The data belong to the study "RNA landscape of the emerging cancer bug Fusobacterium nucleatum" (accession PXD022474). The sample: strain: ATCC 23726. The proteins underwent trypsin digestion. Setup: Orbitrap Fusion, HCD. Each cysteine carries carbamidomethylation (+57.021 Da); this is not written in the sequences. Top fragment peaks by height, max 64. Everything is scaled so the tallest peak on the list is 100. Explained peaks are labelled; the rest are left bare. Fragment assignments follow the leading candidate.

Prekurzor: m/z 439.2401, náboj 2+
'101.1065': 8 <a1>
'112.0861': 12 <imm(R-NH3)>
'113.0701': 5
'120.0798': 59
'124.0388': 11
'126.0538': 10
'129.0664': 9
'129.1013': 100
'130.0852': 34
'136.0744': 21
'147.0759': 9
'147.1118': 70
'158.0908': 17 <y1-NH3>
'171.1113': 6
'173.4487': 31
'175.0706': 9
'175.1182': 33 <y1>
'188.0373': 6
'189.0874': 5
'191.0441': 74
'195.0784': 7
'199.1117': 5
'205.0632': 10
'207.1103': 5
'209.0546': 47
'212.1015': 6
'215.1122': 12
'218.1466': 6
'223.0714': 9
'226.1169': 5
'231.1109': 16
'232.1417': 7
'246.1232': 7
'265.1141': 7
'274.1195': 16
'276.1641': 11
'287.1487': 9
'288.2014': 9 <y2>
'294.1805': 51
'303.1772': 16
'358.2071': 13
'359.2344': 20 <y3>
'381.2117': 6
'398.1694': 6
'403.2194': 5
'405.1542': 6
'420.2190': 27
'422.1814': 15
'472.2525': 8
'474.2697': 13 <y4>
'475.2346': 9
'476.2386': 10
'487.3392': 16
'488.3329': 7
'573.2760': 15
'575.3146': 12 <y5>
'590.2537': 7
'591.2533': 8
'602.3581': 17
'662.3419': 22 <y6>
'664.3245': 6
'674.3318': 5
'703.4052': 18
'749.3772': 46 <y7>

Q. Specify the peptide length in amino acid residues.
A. It has 8 residues.

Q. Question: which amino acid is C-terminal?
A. Arginine [R].

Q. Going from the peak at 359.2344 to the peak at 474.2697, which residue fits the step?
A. Observed difference: 115.0353. Matching residue: aspartate (D). Residue mass: 115.0269.

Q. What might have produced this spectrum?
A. KSSTDAIR (very high)

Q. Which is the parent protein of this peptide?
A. HipA domain protein (HMPREF0397_1250, D5RDG5), residues 230 to 237.

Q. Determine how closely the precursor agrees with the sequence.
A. The error is -1.0 ppm, given a calculated m/z of 439.2405.